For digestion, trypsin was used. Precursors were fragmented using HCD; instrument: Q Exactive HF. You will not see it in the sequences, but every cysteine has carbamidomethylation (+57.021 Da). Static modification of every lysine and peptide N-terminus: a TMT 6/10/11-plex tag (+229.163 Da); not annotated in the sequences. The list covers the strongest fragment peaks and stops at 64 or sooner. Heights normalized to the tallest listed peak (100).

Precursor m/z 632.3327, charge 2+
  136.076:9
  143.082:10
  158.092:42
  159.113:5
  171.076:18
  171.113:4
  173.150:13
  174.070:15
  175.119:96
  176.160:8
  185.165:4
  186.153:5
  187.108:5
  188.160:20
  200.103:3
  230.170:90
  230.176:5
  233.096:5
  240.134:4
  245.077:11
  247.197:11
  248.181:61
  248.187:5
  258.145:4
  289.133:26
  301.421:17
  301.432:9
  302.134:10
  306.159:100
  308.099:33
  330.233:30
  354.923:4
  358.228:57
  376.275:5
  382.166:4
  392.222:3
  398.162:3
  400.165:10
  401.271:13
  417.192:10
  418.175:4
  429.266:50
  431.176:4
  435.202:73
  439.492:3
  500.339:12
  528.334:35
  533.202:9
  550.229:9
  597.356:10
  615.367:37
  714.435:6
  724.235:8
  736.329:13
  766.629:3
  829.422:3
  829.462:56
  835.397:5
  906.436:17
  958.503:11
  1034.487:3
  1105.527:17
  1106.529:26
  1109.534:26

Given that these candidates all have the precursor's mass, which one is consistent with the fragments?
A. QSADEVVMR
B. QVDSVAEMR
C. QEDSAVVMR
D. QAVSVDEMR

QAVSVDEMR (D).

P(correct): 0.99
Fragment matches:
158.09  y1-NH3
159.11  internal VS-CO
171.11  internal AV
175.12  y1
187.11  internal VS
230.17  tag ion
240.13  internal AVS-H2O
245.08  internal DE
258.15  internal AVS
289.13  y2-NH3
302.13  internal SVD
306.16  y2
330.23  a1
358.23  b1
401.27  a2
417.19  y3-H2O
418.18  y3-NH3
429.27  b2
431.18  internal SVDE
435.20  y3
500.34  a3
528.33  b3
533.20  y4-NH3
550.23  y4
597.36  b4-H2O
615.37  b4
714.44  b5
736.33  y6
829.46  b6
835.40  y7
906.44  y8
958.50  b7